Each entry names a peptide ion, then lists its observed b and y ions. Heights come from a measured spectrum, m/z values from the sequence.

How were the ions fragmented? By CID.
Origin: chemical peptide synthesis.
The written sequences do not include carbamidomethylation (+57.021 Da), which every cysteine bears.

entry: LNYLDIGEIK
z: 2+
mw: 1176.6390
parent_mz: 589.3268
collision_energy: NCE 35
moz: [228.134, 260.197, 389.239, 391.198, 446.261, 475.763, 504.282, 532.785, 559.345, 619.309, 674.372, 732.393, 787.456, 789.414, 918.457, 950.519, 1031.541, 1064.562]
abundance: [33, 8, 4, 31, 23, 14, 10, 4, 18, 8, 69, 7, 59, 6, 8, 100, 5, 7]
ann: ["b2+", "y2+", "y3+", "b3+", "y4+", "y8++", "b4+", "y9++", "y5+", "b5+", "y6+", "b6+", "y7+", "b7+", "b8+", "y8+", "b9+", "y9+"]

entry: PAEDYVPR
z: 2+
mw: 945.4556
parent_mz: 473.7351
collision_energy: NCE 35
moz: [169.097, 175.119, 272.172, 298.140, 371.240, 389.690, 413.167, 425.209, 534.303, 576.230, 649.330, 675.298, 772.351, 778.373, 849.410]
abundance: [23, 5, 27, 17, 20, 3, 35, 6, 49, 12, 47, 11, 3, 100, 42]
ann: ["b2+", "y1+", "y2+", "b3+", "y3+", "y6++", "b4+", "y7++", "y4+", "b5+", "y5+", "b6+", "b7+", "y6+", "y7+"]

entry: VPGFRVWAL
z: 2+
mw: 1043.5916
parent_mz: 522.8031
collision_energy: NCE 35
moz: [197.128, 203.139, 421.737, 457.256, 473.269, 557.319, 644.388, 656.388, 842.467, 848.478, 913.504, 945.531]
abundance: [1, 2, 2, 12, 100, 1, 2, 2, 5, 12, 4, 5]
ann: ["b2+", "y2+", "b7++", "b8++", "y8++", "b5+", "y5+", "b6+", "b7+", "y7+", "b8+", "y8+"]

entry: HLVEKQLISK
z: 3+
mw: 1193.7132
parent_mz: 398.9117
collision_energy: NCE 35
moz: [147.113, 234.145, 240.134, 251.150, 294.689, 304.182, 347.229, 350.219, 358.737, 368.211, 423.258, 424.753, 460.313, 472.792, 479.261, 481.295, 524.811, 529.334, 588.372, 607.356, 716.466, 735.415, 845.509, 848.499]
abundance: [18, 55, 19, 73, 25, 7, 43, 44, 82, 24, 6, 27, 100, 75, 70, 25, 15, 48, 45, 63, 7, 3, 4, 1]
ann: ["y1+", "y2+", "b4++", "b2+", "y5++", "b5++", "y3+", "b3+", "y6++", "b6++", "y7++", "b7++", "y4+", "y8++", "b4+", "b8++", "b9++", "y9++", "y5+", "b5+", "y6+", "b6+", "y7+", "b7+"]

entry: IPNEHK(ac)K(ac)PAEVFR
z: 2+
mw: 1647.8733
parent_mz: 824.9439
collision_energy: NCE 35
moz: [322.187, 325.187, 359.698, 421.256, 444.751, 454.230, 514.780, 550.298, 591.289, 598.333, 614.820, 621.336, 662.854, 664.354, 718.388, 719.875, 737.888, 761.394, 768.402, 888.494, 931.500, 1028.552, 1058.599, 1099.589, 1195.658, 1228.632, 1324.701, 1327.700, 1438.744, 1474.769]
abundance: [6, 4, 1, 10, 11, 7, 2, 3, 14, 30, 3, 6, 9, 3, 92, 45, 3, 33, 100, 50, 50, 2, 49, 4, 23, 12, 9, 5, 8, 9]
ann: ["y2+", "b3+", "y6++", "y3+", "y7++", "b4+", "b8++", "y4+", "b5+", "y9++", "b10++", "y5+", "y10++", "b11++", "y6+", "y11++", "b12++", "b6+", "y12++", "y7+", "b7+", "b8+", "y8+", "b9+", "y9+", "b10+", "y10+", "b11+", "y11+", "b12+"]

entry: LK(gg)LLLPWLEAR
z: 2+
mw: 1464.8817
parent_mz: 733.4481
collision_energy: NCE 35
moz: [246.156, 356.229, 375.199, 442.753, 469.313, 488.283, 582.397, 610.874, 646.392, 674.362, 676.906, 695.481, 771.415, 792.534, 884.499, 978.614, 997.583, 1091.698, 1110.667, 1220.740, 1291.777]
abundance: [4, 14, 4, 2, 23, 4, 25, 4, 1, 3, 13, 60, 100, 1, 33, 3, 34, 3, 49, 3, 2]
ann: ["y2+", "b2+", "y3+", "y7++", "b3+", "y4+", "b4+", "b9++", "b10++", "y5+", "y10++", "b5+", "y6+", "b6+", "y7+", "b7+", "y8+", "b8+", "y9+", "b9+", "b10+"]

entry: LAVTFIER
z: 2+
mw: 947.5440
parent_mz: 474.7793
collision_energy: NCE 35
moz: [175.119, 185.128, 282.661, 284.197, 304.162, 333.184, 382.719, 385.245, 417.246, 418.237, 532.313, 564.314, 645.397, 665.362, 764.430, 774.440, 835.467]
abundance: [18, 45, 1, 26, 11, 1, 41, 33, 38, 11, 15, 47, 5, 100, 100, 5, 7]
ann: ["y1+", "b2+", "y4++", "b3+", "y2+", "y5++", "y6++", "b4+", "y3+", "y7++", "b5+", "y4+", "b6+", "y5+", "y6+", "b7+", "y7+"]

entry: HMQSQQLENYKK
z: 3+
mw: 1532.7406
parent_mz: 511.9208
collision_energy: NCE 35
moz: [147.113, 199.086, 219.639, 242.602, 269.107, 275.208, 276.661, 306.632, 341.182, 370.661, 397.165, 397.724, 427.203, 438.271, 461.753, 484.197, 491.724, 525.783, 548.746, 552.314, 569.299, 612.256, 630.277, 633.328, 681.357, 694.325, 698.848, 740.314, 794.441, 853.398, 922.499, 982.441, 1096.484, 1137.590, 1259.547]
abundance: [3, 2, 1, 11, 31, 8, 8, 19, 6, 38, 21, 27, 15, 15, 11, 29, 8, 2, 2, 40, 9, 43, 17, 39, 100, 6, 84, 65, 74, 11, 21, 8, 5, 2, 8]
ann: ["y1+", "b3++", "y3++", "b4++", "b2+", "y2+", "y4++", "b5++", "y5++", "b6++", "b3+", "y6++", "b7++", "y3+", "y7++", "b4+", "b8++", "y8++", "b9++", "y4+", "y9++", "b5+", "b10++", "y10++", "y5+", "b11++", "y11++", "b6+", "y6+", "b7+", "y7+", "b8+", "b9+", "y9+", "b10+"]

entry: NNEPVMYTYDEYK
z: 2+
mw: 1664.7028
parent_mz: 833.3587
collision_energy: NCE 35
moz: [310.176, 358.136, 439.219, 554.257, 654.794, 685.297, 717.309, 719.316, 776.337, 818.357, 848.361, 949.408, 981.420, 1112.460, 1211.529, 1227.499, 1308.582, 1356.541, 1437.624, 1519.605]
abundance: [3, 27, 4, 11, 14, 9, 10, 8, 3, 29, 6, 2, 32, 24, 4, 2, 100, 2, 9, 1]
ann: ["y2+", "b3+", "y3+", "b5+", "y10++", "b6+", "y5+", "y11++", "y12++", "y6+", "b7+", "b8+", "y7+", "y8+", "y9+", "b10+", "y10+", "b11+", "y11+", "b12+"]

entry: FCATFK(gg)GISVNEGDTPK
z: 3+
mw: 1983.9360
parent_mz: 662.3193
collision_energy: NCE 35
moz: [244.166, 308.106, 345.213, 379.143, 380.677, 430.211, 435.202, 460.240, 463.713, 473.727, 480.191, 517.262, 520.255, 530.269, 558.780, 563.771, 613.305, 627.260, 646.304, 679.849, 734.848, 753.383, 760.347, 763.359, 803.907, 820.872, 839.426, 859.416, 869.397, 871.396, 919.441, 926.419, 946.448, 1039.503, 1059.532, 1116.553, 1126.535, 1225.603]
abundance: [8, 32, 13, 15, 4, 5, 5, 6, 4, 8, 14, 29, 17, 4, 20, 10, 16, 21, 23, 16, 11, 35, 81, 4, 29, 15, 100, 29, 15, 18, 18, 9, 73, 11, 3, 11, 3, 1]
ann: ["y2+", "b2+", "y3+", "b3+", "y7++", "y8++", "b6++", "y4+", "b7++", "y9++", "b4+", "y5+", "b8++", "y10++", "y11++", "b9++", "b10++", "b5+", "y6+", "y12++", "b12++", "y13++", "y7+", "b13++", "y14++", "b14++", "y15++", "y8+", "b6+", "b15++", "y16++", "b7+", "y9+", "b8+", "y10+", "y11+", "b9+", "b10+"]

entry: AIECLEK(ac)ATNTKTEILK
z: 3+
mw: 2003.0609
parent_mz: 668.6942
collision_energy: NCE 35
moz: [314.171, 416.761, 474.202, 524.306, 559.824, 587.286, 603.371, 637.308, 644.877, 709.398, 716.328, 765.940, 816.401, 845.956, 872.943, 886.434, 910.477, 929.485, 957.471]
abundance: [2, 2, 5, 5, 7, 2, 1, 2, 7, 25, 2, 8, 1, 41, 1, 1, 100, 1, 1]
ann: ["b3+", "y7++", "b4+", "y9++", "y10++", "b5+", "y5+", "b11++", "y11++", "y12++", "b6+", "y13++", "b14++", "y14++", "b15++", "b7+", "y15++", "b16++", "b8+"]

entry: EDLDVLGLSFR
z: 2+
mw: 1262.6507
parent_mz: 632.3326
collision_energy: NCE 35
moz: [245.077, 322.187, 358.161, 409.219, 453.756, 473.188, 510.298, 522.303, 567.811, 572.256, 579.325, 685.340, 692.409, 742.362, 791.477, 855.446, 906.504, 942.478, 1019.588]
abundance: [4, 13, 4, 64, 1, 5, 9, 14, 4, 23, 100, 28, 70, 7, 12, 20, 16, 5, 6]
ann: ["b2+", "y2+", "b3+", "y3+", "y8++", "b4+", "y9++", "y4+", "y10++", "b5+", "y5+", "b6+", "y6+", "b7+", "y7+", "b8+", "y8+", "b9+", "y9+"]

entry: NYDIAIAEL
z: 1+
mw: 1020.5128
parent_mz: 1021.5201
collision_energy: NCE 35
moz: [393.140, 445.266, 506.225, 516.303, 577.262, 629.387, 690.346, 744.414, 761.383, 890.425, 907.477]
abundance: [5, 3, 4, 9, 17, 1, 45, 25, 38, 100, 1]
ann: ["b3+", "y4+", "b4+", "y5+", "b5+", "y6+", "b6+", "y7+", "b7+", "b8+", "y8+"]

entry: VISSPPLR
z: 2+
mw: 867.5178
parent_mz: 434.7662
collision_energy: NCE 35
moz: [213.160, 300.192, 328.690, 385.256, 387.224, 482.309, 569.341, 656.373]
abundance: [31, 4, 1, 1, 4, 14, 6, 100]
ann: ["b2+", "b3+", "y6++", "y3+", "b4+", "y4+", "y5+", "y6+"]